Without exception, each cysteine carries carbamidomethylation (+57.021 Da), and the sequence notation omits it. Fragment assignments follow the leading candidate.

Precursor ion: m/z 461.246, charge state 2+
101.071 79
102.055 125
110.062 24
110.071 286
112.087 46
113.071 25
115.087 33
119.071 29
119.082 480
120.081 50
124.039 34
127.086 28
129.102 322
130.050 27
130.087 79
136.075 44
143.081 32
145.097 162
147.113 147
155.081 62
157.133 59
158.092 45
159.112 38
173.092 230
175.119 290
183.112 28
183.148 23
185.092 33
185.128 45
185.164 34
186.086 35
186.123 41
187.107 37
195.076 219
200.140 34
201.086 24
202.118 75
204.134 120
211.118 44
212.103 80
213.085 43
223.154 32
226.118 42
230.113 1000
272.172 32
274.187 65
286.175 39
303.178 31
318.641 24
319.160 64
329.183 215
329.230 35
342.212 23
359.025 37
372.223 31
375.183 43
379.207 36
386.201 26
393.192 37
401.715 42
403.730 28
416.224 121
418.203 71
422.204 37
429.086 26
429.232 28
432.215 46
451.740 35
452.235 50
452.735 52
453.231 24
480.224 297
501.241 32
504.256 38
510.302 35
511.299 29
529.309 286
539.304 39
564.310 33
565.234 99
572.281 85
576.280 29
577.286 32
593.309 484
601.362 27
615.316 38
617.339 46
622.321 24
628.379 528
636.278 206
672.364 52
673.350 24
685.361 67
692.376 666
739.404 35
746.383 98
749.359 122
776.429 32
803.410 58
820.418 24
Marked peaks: b2 230.113; y6 692.376; y6-CH4SO 628.379; y5 593.309; y4 480.224; y1 175.119; y5-CH4SO 529.309; b3 329.183; y4-CH4SO 416.224; b2-H2O 212.103; Q immonium 101.071; a2 202.118; y7-NH3 803.410; precursor-NH3++ 452.735; precursor-H2O++ 452.235; R-NH3 immonium 112.087; y1-NH3 158.092; y3-H2O 375.183; b2-NH3 213.085; y7-H2O++ 401.715; y3 393.192; y5-NH3 576.280
Candidates:
1. TQVISAM[+15.9949]R (0.98)
Elemental formula: C37H68N12O13S | Theoretical neutral mass: 920.4750 Da | Cleavages seen: 5 of 7 | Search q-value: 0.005 | Observed mass: 920.477 Da

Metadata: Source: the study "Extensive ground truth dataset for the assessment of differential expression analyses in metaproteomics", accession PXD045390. Enzyme: trypsin. Fragment spectra were generated by HCD and measured on Orbitrap Exploris 480.